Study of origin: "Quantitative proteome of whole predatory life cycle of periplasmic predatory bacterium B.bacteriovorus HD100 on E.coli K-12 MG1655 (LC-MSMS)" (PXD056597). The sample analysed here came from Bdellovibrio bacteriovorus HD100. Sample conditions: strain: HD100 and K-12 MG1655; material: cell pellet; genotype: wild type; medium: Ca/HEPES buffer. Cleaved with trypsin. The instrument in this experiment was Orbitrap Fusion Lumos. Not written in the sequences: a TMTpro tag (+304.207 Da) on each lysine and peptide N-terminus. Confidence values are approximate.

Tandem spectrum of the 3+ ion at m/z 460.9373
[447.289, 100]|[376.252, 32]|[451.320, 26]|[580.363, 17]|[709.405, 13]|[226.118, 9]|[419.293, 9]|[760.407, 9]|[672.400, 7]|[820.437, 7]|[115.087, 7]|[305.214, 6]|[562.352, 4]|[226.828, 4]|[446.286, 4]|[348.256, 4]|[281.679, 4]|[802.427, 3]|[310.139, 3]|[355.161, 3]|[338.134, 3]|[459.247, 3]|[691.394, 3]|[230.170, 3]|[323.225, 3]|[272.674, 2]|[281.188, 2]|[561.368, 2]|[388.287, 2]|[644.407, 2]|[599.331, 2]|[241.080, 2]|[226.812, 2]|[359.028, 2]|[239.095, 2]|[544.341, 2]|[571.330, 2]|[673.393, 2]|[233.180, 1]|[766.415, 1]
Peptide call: AAPQEEK - 99%
PTMs: only the fixed ones; Molecular formula: C48[13C]14H103N11[15N]4O19; Monoisotopic mass: 1379.7906 Da; Precursor mass error: -0.4 ppm; Explained intensity: 80%; Bonds covered: 6 of 6; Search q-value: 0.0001; Observed mass: 1379.790 Da
Matched peaks:
226.118  PQ internal
281.679  y2-H2O++
305.214  intact tag
348.256  a1+
355.161  PQE internal
376.252  b1+
419.293  a2+
447.289  b2+
451.320  y1+
459.247  y5-NH3++
544.341  b3+
562.352  y2-H2O+
580.363  y2+
644.407  a4+
672.400  b4+
691.394  y3-H2O+
709.405  y3+
820.437  y4-NH3+